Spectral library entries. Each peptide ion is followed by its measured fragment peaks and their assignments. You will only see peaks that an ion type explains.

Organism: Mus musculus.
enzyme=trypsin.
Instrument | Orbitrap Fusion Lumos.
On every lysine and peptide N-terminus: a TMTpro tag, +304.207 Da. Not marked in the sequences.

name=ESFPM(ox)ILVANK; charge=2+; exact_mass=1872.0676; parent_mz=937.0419
Ion m/z	I %	assignment
305.214	73.5	whole tag
406.262	15.5	a1
434.257	54.8	b1
451.319	88.6	y1
493.296	10.4	a2
521.289	65.1	b2
565.362	32.9	y2
636.400	72.1	y3
640.362	64.5	a3
650.346	11.4	b3-H2O
668.357	100.0	b3
735.468	40.0	y4
848.444	25.4	b5-CH4SO
848.552	24.5	y5
912.448	20.2	b5
928.530	17.8	p-NH3^2
961.531	22.5	b6-CH4SO
1074.618	25.3	b7-CH4SO
1141.726	20.5	y8-CH4SO
$$$$
Conf.: 0.99

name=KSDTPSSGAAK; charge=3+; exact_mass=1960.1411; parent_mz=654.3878
Ion m/z	I %	assignment
305.214	8.1	whole tag
369.262	6.0	b1^2
434.296	4.6	y1-NH3
451.319	33.3	y1
522.356	23.0	y2
593.392	8.5	y3
612.856	12.0	b6^2
650.415	17.9	y4
737.446	18.7	y5
737.513	9.2	b1
824.477	12.0	y6
921.531	34.2	y7
939.574	100.0	b3
1022.579	34.5	y8
1040.620	31.4	b4
1224.640	8.9	y10
1311.732	4.6	b7
1368.756	6.7	b8
1439.796	6.9	b9
$$$$
Conf.: 0.99

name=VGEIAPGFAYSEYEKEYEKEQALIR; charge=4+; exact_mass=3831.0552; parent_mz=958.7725
Ion m/z	I %	assignment
120.080	14.9	immonium F
136.075	8.5	immonium Y
155.081	9.4	int(PG)
175.118	25.0	y1
187.071	4.3	int(GE)
302.149	15.0	int(PGF)
305.213	14.5	whole tag
373.186	14.3	int(APGF)
376.287	11.6	a1
401.285	4.4	y3
404.282	36.7	b1
461.304	12.6	b2
472.322	7.5	y4
562.351	10.5	a3
590.346	81.1	b3
600.382	11.8	y5
645.889	4.7	y8^2
675.434	12.1	a4
703.430	67.4	b4
729.425	7.2	y6
746.472	5.6	a5
774.467	100.0	b5
928.539	14.6	b7
1020.205	4.2	y20^3
1075.601	6.1	b8
1144.596	6.4	b22^3
1161.723	7.0	y7
1262.177	8.9	y15^2
1343.717	6.3	y16^2
1529.806	9.5	y20^2
2015.180	5.4	y11
$$$$
Conf.: 0.99